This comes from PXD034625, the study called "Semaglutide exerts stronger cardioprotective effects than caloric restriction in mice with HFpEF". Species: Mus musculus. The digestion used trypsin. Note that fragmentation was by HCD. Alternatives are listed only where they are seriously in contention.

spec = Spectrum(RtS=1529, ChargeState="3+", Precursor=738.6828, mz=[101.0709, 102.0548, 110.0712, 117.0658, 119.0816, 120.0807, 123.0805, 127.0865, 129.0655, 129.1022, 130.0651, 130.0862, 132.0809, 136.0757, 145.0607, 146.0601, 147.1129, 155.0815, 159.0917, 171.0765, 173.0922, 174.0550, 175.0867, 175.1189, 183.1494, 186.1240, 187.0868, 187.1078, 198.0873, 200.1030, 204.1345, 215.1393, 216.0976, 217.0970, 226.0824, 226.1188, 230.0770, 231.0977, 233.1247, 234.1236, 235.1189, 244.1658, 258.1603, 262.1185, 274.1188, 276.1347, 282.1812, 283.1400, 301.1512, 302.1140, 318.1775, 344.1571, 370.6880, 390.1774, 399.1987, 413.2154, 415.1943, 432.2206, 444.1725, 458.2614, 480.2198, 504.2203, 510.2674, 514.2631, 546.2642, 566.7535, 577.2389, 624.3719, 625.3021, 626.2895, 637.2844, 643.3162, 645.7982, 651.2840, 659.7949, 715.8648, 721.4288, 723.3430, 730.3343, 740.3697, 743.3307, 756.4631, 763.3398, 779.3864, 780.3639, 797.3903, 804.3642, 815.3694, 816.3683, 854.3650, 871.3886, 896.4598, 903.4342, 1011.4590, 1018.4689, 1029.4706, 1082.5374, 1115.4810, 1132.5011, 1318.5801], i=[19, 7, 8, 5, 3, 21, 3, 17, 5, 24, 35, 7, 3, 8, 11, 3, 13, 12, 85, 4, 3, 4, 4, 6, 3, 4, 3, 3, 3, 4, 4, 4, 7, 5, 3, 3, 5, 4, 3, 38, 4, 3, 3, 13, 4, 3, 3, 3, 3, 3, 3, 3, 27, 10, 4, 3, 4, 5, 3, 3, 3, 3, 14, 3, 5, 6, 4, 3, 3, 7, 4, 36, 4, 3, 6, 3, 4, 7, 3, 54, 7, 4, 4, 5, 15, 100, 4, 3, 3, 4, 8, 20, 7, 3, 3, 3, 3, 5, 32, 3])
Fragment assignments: 147.1129 y1; 204.1345 y2; 318.1775 y3; 432.2206 y4; 546.2642 y5; 643.3162 y6; 740.3697 y7; 370.6880 y7++; 797.3903 y8; 399.1987 y8++; 896.4598 y9; 1082.5374 y10; 262.1185 b2; 390.1774 b3; 504.2203 b4; 804.3642 b7; 903.4342 b8; 1132.5011 b10; 566.7535 b10++; 1318.5801 b11; 659.7949 b11++; 129.1022 y1-H2O; 130.0862 y1-NH3; 186.1240 y2-H2O; 187.1078 y2-NH3; 301.1512 y3-NH3; 415.1943 y4-NH3; 626.2895 y6-NH3; 723.3430 y7-NH3; 780.3639 y8-NH3; 1115.4810 b10-NH3; 651.2840 b11-NH3++; 234.1236 a2; 127.0865 internal GP-CO; 155.0815 internal GP; 230.0770 internal ND; 274.1188 internal DW-CO; 276.1347 internal FQ; 302.1140 internal DW; 444.1725 internal DVND; 101.0709 Q immonium; 120.0807 F immonium; 159.0917 W immonium
Candidate: NFQNGKDVNDWVGPPNNNGK (99%)
Elemental formula: C95H140N30O32
Calculated mass: 2213.0250 Da
Cleavages seen: 15 of 19
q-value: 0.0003
Protein match: Alpha-amylase 1 (Amy1, P00687)
Position in protein: 362-381
Observed mass: 2213.027 Da
Stretches of unproven order: N1-F2, G5-D7, N9-D10